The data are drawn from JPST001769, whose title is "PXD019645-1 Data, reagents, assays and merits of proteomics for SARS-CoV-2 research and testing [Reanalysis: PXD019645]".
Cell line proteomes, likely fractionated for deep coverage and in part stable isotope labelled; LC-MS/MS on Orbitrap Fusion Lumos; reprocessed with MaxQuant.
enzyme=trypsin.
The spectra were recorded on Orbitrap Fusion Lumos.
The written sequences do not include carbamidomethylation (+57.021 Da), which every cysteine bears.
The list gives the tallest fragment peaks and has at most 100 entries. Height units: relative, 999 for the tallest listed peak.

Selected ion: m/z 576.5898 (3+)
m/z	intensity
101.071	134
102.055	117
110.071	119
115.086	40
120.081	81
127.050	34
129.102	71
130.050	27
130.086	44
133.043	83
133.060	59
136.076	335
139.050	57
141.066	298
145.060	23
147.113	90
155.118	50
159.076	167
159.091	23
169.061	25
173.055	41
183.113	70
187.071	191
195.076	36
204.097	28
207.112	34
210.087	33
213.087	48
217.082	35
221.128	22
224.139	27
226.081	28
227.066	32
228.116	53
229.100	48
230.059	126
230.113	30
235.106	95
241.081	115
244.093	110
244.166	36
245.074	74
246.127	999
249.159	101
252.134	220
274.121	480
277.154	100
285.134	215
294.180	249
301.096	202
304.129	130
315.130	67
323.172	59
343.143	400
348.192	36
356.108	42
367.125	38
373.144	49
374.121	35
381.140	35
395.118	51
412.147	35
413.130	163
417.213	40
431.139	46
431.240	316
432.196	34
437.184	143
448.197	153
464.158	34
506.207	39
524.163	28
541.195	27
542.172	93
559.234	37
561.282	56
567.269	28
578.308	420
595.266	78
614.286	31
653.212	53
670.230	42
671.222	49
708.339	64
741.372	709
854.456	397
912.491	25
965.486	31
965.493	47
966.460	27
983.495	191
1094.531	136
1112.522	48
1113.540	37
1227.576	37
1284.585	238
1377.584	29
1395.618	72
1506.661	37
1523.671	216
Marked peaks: 147.113 -> y1 +K, 294.180 -> y2 +F, 431.240 -> y3 +H, 578.308 -> y4 +F, 741.372 -> y5 +Y, 854.456 -> y6 +L, 983.495 -> y7 +E, 1227.576 -> y9 +DE, 614.286 -> y9 2+, 1284.585 -> y10 +G, 187.071 -> b2 +AD, 315.130 -> b3 +Q, 129.102 -> y1-H2O, 130.086 -> y1-NH3, 277.154 -> y2-NH3, 561.282 -> y4-NH3, 965.486 -> y7-H2O, 966.460 -> y7-NH3, 1094.531 -> y8-H2O, 1395.618 -> y11-H2O, 1523.671 -> y12-H2O, 169.061 -> b2-H2O, 159.076 -> a2, 356.108 -> int DEE-H2O, 374.121 -> int DEE, 431.139 -> int EGDE, 448.197 -> int YFH, 595.266 -> int YFHF, 101.071 -> imm Q, 102.055 -> imm E, 110.071 -> imm H, 120.081 -> imm F, 136.076 -> imm Y
Suggested sequence: ADQEGDEELYFHFK
Assignment confidence: very strong, 99%
Mods: none; Calculated mass: 1726.7475 Da; Backbone bonds with an ion: 11 of 13; Precursor neutral mass: 1726.748 Da; Order not fixed by the main ion series: A1-D2, D6-E7